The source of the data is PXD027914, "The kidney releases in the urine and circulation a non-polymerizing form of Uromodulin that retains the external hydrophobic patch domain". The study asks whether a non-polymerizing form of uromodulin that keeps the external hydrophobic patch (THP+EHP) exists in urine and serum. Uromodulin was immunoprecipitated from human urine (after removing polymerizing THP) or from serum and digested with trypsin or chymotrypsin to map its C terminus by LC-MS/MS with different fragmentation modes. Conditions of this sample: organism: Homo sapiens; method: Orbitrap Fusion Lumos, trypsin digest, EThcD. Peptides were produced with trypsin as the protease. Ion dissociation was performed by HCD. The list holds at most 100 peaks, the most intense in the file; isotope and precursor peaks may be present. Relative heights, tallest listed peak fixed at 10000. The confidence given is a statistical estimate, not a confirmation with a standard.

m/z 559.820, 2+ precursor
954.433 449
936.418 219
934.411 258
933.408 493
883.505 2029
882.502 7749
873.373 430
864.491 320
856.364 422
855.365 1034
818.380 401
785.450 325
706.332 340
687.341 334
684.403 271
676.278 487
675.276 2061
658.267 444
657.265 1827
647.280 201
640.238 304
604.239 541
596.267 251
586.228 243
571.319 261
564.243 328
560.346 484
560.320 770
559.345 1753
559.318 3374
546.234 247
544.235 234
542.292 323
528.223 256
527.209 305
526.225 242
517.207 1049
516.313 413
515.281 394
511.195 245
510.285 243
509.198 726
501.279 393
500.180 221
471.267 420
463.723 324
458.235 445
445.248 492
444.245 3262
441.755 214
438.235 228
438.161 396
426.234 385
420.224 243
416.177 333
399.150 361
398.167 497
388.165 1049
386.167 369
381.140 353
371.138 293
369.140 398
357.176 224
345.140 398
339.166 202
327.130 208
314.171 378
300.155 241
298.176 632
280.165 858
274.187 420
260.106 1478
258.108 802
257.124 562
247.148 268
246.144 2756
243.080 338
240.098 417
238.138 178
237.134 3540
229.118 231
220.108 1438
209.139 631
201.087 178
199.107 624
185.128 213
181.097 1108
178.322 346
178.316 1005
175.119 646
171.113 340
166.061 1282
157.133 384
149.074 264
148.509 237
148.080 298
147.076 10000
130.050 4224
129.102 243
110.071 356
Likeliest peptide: VHPTLIPADR
Reliability: 99%
Mods: none; Chemical formula: C50H83N15O14; Calculated monoisotopic mass: 1117.6244 Da; Share of listed intensity explained: 22%; Backbone bonds with an ion: 7 of 9; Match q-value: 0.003; Neutral mass: 1117.625 Da; Residues the ladder does not order: P7-D9
Annotated peaks: 175.119: y1 +R, 458.235: y4 +PAD, 571.319: y5 +I, 684.403: y6 +L, 785.450: y7 +T, 882.502: y8 +P, 441.755: y8 2+, 510.285: y9 2+ +H, 237.134: b2 +VH, 864.491: y8-H2O, 501.279: y9-H2O 2+, 209.139: a2, 110.071: immonium H, 238.138: b2 isotope, 883.505: y8 isotope